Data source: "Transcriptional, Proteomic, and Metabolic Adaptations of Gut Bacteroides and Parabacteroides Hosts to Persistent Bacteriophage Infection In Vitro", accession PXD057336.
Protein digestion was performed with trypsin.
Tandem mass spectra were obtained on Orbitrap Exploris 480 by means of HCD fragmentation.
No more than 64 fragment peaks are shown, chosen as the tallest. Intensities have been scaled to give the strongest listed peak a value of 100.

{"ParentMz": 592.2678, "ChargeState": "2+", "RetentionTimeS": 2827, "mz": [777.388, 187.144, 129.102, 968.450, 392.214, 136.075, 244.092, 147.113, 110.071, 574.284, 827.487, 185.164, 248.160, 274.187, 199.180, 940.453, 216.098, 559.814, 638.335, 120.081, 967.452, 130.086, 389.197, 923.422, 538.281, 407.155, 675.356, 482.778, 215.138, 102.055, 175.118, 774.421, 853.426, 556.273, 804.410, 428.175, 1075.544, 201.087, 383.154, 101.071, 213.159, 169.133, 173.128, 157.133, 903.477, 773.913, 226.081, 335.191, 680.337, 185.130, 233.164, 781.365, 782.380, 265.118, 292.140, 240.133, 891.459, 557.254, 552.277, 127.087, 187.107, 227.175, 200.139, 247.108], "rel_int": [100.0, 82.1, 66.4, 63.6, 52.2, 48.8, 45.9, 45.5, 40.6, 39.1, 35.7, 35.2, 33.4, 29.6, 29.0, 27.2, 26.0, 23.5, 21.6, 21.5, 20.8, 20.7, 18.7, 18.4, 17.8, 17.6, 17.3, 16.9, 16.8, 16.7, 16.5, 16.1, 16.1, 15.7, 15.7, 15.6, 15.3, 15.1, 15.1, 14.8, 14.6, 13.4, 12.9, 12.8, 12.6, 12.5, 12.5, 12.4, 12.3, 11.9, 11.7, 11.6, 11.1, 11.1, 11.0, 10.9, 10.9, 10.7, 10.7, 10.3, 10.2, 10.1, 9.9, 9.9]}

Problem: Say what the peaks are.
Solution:
  175.118 y1
  274.187 y2
  552.277 y4
  680.337 y5
  777.388 y6
  389.197 y6^2
  940.453 y7
  244.092 b2
  407.155 b3
  923.422 y7-NH3
  226.081 b2-H2O
  216.098 a2
  101.071 Imm-Q
  102.055 Imm-E
  136.075 Imm-Y

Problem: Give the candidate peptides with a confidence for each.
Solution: NEYPQYDVR
Reliability: 0.90

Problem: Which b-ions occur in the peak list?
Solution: b2 and b3.

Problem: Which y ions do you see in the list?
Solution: y1, y2, y4, y5, y6 and y7.

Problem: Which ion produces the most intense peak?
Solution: The ion y6 gives the peak at m/z 777.388; it corresponds to the last 6 residues (PQYDVR), charge 1+.